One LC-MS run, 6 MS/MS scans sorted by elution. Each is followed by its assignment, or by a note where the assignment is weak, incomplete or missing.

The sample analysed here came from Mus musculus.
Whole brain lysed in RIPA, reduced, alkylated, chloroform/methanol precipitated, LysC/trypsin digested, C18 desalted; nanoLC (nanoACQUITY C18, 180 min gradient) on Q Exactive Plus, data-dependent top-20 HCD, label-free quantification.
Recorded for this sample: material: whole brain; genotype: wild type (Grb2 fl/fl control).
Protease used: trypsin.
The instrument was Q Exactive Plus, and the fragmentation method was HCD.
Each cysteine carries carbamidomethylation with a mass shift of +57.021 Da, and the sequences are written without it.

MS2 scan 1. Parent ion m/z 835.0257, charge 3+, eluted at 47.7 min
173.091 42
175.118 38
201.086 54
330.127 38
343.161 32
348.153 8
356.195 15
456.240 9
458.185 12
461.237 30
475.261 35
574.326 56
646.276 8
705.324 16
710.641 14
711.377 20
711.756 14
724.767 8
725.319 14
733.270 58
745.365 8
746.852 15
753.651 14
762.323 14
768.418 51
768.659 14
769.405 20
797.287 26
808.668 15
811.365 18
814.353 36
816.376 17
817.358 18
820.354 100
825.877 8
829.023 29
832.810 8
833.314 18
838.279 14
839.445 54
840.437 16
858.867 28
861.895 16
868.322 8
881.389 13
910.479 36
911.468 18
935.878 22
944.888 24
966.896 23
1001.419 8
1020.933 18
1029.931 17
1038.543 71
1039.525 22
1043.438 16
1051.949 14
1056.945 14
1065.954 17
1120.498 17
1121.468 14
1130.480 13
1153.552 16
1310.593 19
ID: AEEAGIGDTPNQEDQAAGHVTQAR with a calcium ion in place of two protons (+37.947 Da) (unlocalised) (0.90)
Interpreted peaks: y10 (1038.543); y5 (574.326); y8 (839.445); b2 (201.086); y7 (768.418); a2 (173.091); y1 (175.118); b3 (330.127); y9 (910.479); y4 (475.261); precursor-H2O^3+ (829.023); y18^2+ (966.896); y6 (711.377); y11 (1153.552); y16^2+ (861.895); y20-NH3^2+ (1043.438); y6^2+ (356.195); b21-NH3^2+ (1056.945); y21^3+ (725.319); y20^2+ (1051.949); b5 (458.185)

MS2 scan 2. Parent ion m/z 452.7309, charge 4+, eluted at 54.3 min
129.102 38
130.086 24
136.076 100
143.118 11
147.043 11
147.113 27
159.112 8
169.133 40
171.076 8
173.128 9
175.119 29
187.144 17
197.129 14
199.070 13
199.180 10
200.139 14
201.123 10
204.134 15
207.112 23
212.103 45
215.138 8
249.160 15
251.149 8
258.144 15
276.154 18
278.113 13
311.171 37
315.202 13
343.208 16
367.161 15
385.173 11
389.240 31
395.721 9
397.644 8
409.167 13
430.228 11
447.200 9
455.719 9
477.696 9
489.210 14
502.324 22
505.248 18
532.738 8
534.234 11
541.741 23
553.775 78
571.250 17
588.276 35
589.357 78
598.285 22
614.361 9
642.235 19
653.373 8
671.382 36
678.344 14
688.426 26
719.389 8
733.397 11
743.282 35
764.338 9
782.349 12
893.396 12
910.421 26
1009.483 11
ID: not identified

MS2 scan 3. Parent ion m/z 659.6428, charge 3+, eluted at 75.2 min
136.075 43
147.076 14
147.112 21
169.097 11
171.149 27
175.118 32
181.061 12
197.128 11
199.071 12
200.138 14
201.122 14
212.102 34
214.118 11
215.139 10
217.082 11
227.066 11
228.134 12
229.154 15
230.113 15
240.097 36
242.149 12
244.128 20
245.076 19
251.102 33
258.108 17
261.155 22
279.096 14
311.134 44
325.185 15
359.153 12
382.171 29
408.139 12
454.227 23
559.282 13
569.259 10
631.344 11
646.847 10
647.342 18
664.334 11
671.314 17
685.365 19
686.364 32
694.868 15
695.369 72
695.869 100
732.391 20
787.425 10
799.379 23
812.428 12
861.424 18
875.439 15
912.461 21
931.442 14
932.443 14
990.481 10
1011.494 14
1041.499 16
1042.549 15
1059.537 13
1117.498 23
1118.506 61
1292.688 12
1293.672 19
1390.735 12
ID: EDLPNLESSEETEQINK with an M+2 precursor (0.90)
Molecular formula: C81H131N21O36
Share of listed intensity explained: 14%
Bond coverage: 8 of 16
Interpreted peaks: y2 (261.155); y1 (147.112); y6 (732.391); y2-NH3 (244.128); b2 (245.076); y7 (861.424); a2 (217.082); y5 (631.344); b2-H2O (227.066); b6-H2O (664.334); b5 (569.259); y8 (990.481)

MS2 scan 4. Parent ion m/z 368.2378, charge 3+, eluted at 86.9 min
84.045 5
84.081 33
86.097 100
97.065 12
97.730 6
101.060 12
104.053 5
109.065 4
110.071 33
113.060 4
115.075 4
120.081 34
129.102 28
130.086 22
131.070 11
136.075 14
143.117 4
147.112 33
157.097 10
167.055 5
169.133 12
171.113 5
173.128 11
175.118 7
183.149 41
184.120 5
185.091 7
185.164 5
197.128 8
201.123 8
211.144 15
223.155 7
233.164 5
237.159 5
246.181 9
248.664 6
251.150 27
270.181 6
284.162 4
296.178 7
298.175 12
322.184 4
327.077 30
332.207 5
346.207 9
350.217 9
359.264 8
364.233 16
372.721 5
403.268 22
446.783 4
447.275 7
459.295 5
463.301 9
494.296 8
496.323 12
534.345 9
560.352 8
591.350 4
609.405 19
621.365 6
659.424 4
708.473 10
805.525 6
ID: PLSPVLHLVK (0.99)
Molecular formula: C53H91N13O12
Share of listed intensity explained: 71%
Bond coverage: 8 of 9
Interpreted peaks: imm L/I (86.097); a2 (183.149); imm K-NH3 (84.081); y1 (147.112); imm H (110.071); y1-H2O (129.102); internal-LH (251.150); y7^2+ (403.268); y1-NH3 (130.086); y5 (609.405); internal-LHL (364.233); b2 (211.144); internal-PV-CO (169.133); y4 (496.323); b3 (298.175); internal-LS-CO (173.128); internal-SP-CO (157.097); y6 (708.473); internal-VLHL (463.301); internal-VLH (350.217); y2 (246.181); y3 (359.264); internal-PV (197.128); b5 (494.296); internal-PVLHL (560.352); internal-LS (201.123); internal-SP (185.091); internal-LH-CO (223.155); y7 (805.525); a3 (270.181); y4^2+ (248.664); b7^2+ (372.721); y8^2+ (446.783); internal-SPV (284.162); internal-PVLHLV (659.424)

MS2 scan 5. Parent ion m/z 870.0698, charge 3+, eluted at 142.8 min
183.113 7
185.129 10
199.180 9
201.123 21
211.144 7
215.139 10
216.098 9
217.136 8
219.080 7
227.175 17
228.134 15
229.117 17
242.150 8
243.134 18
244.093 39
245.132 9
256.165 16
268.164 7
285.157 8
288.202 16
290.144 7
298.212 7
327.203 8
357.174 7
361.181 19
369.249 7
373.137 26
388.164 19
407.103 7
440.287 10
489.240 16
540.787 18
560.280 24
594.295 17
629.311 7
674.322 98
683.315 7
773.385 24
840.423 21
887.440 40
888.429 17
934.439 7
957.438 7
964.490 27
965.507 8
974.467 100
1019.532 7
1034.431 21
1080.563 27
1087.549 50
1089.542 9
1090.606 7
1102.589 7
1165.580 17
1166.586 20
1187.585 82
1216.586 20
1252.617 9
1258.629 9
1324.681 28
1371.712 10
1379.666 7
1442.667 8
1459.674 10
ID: INCMDSLEAIDQELSNVNAQADR with an M+2 precursor (0.99)
Molecular formula: C104H172N32O42S2
Share of listed intensity explained: 56%
Bond coverage: 14 of 22
Interpreted peaks: y9 (974.467); y6 (674.322); y10 (1087.549); y8 (887.440); internal-DQ (244.093); internal-DQE (373.137); y5 (560.280); y7 (773.385); internal-SL (201.123); b9 (1034.431); y11 (1216.586); y3 (361.181); b3 (388.164); internal-LE (243.134); internal-ID (229.117); y4 (489.240); b2 (228.134); internal-LE-CO (215.139); internal-AI (185.129); y13 (1459.674); internal-DQ-CO (216.098); internal-VNA (285.157); y13-NH3 (1442.667); internal-IDQ (357.174); y9-NH3 (957.438); internal-SL-H2O (183.113); y2 (290.144); internal-CMD (407.103)

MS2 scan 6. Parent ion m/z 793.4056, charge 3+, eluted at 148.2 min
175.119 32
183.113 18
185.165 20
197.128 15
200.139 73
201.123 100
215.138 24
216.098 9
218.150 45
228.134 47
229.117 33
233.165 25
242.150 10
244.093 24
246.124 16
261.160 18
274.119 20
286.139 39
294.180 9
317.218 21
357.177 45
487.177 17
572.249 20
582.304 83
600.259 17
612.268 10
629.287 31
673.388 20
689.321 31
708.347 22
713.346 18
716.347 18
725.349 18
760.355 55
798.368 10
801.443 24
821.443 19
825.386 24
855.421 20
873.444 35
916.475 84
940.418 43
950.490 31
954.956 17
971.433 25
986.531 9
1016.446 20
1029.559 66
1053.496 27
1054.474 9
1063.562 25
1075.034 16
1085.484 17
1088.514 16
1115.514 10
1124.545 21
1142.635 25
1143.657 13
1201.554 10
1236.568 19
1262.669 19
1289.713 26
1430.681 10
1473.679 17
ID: NLSNAEICSVFLLDQNELVAK with an M+1 precursor (0.90)
Molecular formula: C103H169N27O35S
Share of listed intensity explained: 41%
Bond coverage: 10 of 20
Interpreted peaks: y2-NH3 (201.123); y8 (916.475); a2 (200.139); y9 (1029.559); b2 (228.134); internal-LDQ (357.177); y2 (218.150); b6 (629.287); y11 (1289.713); y10 (1142.635); b9-H2O (971.433); y7 (801.443); y3 (317.218); y6 (673.388); b7-NH3 (725.349); internal-DQNE (487.177); b10 (1088.514); b6-NH3 (612.268)